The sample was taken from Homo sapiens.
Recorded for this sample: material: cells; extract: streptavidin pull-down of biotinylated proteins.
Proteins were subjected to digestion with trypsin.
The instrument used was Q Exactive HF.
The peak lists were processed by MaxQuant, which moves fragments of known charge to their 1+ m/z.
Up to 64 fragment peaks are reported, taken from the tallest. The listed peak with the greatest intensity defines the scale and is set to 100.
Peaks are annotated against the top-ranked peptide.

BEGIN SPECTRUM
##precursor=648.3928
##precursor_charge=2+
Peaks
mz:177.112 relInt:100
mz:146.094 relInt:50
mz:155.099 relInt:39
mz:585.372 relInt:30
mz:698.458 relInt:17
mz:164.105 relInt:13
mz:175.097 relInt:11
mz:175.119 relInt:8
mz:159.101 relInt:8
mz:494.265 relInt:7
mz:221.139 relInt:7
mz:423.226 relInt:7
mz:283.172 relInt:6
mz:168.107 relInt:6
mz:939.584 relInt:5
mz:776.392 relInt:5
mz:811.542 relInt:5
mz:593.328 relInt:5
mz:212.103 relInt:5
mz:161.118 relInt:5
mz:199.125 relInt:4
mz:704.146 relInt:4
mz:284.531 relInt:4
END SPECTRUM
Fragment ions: 585.372 is y5; 698.458 is y6; 811.542 is y7; 939.584 is y8
Peptide: ERAQLLVNPKK
Certainty: 0.90
Molecular formula: C57H102N18O16; Precursor mass error: -0.8 ppm; Bond coverage: 4 of 10